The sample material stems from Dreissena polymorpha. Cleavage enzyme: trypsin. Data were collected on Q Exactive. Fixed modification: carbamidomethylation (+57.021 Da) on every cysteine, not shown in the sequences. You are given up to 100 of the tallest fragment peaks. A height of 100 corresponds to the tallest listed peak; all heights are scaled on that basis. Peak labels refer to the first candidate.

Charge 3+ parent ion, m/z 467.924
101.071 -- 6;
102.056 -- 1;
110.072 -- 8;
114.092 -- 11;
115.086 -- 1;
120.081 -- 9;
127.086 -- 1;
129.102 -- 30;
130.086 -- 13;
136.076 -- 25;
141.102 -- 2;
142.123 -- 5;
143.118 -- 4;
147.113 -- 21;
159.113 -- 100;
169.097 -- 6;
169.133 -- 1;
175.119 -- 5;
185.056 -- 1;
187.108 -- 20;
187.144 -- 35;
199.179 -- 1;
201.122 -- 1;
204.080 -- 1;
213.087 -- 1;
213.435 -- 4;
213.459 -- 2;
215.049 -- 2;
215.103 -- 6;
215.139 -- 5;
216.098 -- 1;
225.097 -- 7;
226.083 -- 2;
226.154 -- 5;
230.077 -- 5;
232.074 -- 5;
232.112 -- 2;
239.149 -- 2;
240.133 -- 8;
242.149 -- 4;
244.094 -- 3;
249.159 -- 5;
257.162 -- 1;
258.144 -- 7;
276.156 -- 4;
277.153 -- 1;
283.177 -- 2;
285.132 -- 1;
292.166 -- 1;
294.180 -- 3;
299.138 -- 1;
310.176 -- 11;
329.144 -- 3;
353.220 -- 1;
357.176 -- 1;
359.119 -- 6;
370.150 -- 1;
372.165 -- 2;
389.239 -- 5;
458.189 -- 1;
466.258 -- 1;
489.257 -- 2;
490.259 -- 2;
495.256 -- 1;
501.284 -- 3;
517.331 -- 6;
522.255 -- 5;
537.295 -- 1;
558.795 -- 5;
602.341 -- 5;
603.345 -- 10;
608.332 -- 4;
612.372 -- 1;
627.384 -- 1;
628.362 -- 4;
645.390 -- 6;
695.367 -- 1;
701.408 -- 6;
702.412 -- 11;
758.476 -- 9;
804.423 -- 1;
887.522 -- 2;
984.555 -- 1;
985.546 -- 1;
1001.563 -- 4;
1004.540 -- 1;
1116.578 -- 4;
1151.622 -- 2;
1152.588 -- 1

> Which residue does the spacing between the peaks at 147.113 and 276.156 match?
The gap is 129.043, which matches glutamate (E), residue mass 129.043.

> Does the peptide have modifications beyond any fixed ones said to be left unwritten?
No.

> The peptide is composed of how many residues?
A total of 12 residues.

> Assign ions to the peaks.
* 101.071 = immonium Q
* 102.056 = immonium E
* 129.102 = y1-H2O
* 130.086 = y1-NH3
* 147.113 = y1
* 159.113 = a2
* 169.097 = b2-H2O
* 187.108 = b2
* 215.103 = int VD
* 216.098 = int NE-CO
* 226.083 = int NE-H2O
* 230.077 = int DN
* 242.149 = int LQ
* 244.094 = int NE
* 257.162 = int QK
* 258.144 = y2-H2O
* 276.156 = y2
* 329.144 = int VDN
* 357.176 = int NEL
* 359.119 = int DNE
* 389.239 = y3
* 458.189 = int VDNE
* 501.284 = y8++
* 517.331 = y4
* 558.795 = y9++
* 608.332 = y10++
* 627.384 = y5-H2O
* 628.362 = y5-NH3
* 645.390 = y5
* 758.476 = y6
* 887.522 = y7
* 1001.563 = y8
* 1116.578 = y9

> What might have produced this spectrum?
SVVDNELQKLEK, 0.99

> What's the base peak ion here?
Identity of m/z 159.113: a2 - the first 2 residues (SV), charge 1+, minus CO.

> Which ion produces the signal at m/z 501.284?
It is y8++ at m/z 501.284: the last 8 residues (NELQKLEK), charge 2+.

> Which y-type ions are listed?
y1, y2, y3, y4, y5, y6, y7, y8, y9 and y10.